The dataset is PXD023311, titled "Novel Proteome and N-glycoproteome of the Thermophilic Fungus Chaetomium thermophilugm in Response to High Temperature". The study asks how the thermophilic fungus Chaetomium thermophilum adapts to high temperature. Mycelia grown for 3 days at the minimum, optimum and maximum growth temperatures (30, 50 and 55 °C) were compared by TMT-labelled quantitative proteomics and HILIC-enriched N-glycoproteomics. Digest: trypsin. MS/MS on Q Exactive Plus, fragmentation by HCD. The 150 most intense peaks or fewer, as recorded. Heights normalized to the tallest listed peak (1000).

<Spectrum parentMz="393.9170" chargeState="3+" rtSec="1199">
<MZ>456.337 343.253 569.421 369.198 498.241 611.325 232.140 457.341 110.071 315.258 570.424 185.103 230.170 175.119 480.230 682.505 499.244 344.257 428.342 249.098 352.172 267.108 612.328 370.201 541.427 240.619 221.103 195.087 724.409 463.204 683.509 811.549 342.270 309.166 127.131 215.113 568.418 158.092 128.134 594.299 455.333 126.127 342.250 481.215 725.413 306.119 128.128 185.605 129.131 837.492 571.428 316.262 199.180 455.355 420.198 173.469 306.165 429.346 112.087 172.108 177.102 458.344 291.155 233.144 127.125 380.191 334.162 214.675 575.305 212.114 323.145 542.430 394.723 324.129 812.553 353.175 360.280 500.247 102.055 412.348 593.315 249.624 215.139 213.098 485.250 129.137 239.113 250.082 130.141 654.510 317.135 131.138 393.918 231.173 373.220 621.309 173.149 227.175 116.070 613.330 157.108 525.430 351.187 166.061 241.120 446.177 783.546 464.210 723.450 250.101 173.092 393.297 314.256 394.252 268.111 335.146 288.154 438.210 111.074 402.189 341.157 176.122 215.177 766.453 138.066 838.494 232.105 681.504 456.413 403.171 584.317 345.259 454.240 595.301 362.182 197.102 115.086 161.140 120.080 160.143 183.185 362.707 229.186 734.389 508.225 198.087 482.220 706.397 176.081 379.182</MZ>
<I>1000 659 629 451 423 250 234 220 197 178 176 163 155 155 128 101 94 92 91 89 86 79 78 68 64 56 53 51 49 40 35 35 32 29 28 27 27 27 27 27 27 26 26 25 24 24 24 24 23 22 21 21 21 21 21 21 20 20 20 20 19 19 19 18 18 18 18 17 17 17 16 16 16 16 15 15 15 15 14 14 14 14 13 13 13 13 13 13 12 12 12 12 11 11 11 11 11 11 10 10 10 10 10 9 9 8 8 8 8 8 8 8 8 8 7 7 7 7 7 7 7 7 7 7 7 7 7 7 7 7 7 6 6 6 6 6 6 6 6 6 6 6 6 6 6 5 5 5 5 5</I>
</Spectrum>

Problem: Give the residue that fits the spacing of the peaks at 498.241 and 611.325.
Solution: The interval measures 113.084 and matches leucine or isoleucine (L/I), residue mass 113.084.

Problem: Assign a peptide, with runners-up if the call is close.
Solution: [+229.1629]-IILLEHGR - very high, 99%

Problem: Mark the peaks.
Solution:
| m/z | ion |
|---|---|
| 175.12 | y1 |
| 232.14 | y2 |
| 369.20 | y3 |
| 185.10 | y3++ |
| 498.24 | y4 |
| 249.62 | y4++ |
| 611.33 | y5 |
| 306.17 | y5++ |
| 724.41 | y6 |
| 362.71 | y6++ |
| 837.49 | y7 |
| 343.25 | b1 |
| 456.34 | b2 |
| 569.42 | b3 |
| 682.51 | b4 |
| 811.55 | b5 |
| 157.11 | y1-H2O |
| 158.09 | y1-NH3 |
| 215.11 | y2-NH3 |
| 351.19 | y3-H2O |
| 352.17 | y3-NH3 |
| 480.23 | y4-H2O |
| 481.22 | y4-NH3 |
| 240.62 | y4-H2O++ |
| 593.32 | y5-H2O |
| 594.30 | y5-NH3 |
| 706.40 | y6-H2O |
| 315.26 | a1 |
| 428.34 | a2 |
| 541.43 | a3 |
| 654.51 | a4 |
| 393.92 | precursor+++ |
| 195.09 | int. HG |
| 199.18 | int. IL-CO |
| 227.18 | int. IL |
| 239.11 | int. EH-CO |
| 249.10 | int. EH-H2O |
| 267.11 | int. EH |
| 306.12 | int. EHG-H2O |
| 324.13 | int. EHG |
| 362.18 | int. LEH-H2O |
| 380.19 | int. LEH |
| 102.06 | imm. E |
| 110.07 | imm. H |
| 112.09 | imm. R-NH3 |
| 230.17 | whole tag |
| 126.13 | tag reporter |
| 127.13 | tag reporter |
| 127.13 | tag reporter |
| 128.13 | tag reporter |
| 128.13 | tag reporter |
| 129.13 | tag reporter |
| 129.14 | tag reporter |
| 130.14 | tag reporter |
| 131.14 | tag reporter |
| 111.07 | imm. H M+1 |
| 176.12 | y1 M+1 |
| 185.61 | y3++ M+1 |
| 231.17 | whole tag M+1 |
| 233.14 | y2 M+1 |
| 241.12 | y4-H2O++ M+1 |
| 250.10 | int. EH-H2O M+1 |
| 268.11 | int. EH M+1 |
| 316.26 | a1 M+1 |
| 344.26 | b1 M+1 |
| 345.26 | b1 M+2 |
| 353.18 | y3-NH3 M+1 |
| 370.20 | y3 M+1 |
| 394.25 | precursor+++ M+1 |
| 429.35 | a2 M+1 |
| 457.34 | b2 M+1 |
| 458.34 | b2 M+2 |
| 482.22 | y4-NH3 M+1 |
| 499.24 | y4 M+1 |
| 500.25 | y4 M+2 |
| 542.43 | a3 M+1 |
| 570.42 | b3 M+1 |
| 571.43 | b3 M+2 |
| 595.30 | y5-NH3 M+1 |
| 612.33 | y5 M+1 |
| 613.33 | y5 M+2 |
| 683.51 | b4 M+1 |
| 725.41 | y6 M+1 |
| 812.55 | b5 M+1 |
| 838.49 | y7 M+1 |

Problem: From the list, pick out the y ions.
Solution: y1, y2, y3, y4, y5, y6 and y7.

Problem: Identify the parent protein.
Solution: Methyltransferase-like protein (CTHT_0042840, G0SAM8, Chaetomium thermophilum), residues 413 to 420.

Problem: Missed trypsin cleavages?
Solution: No site was missed.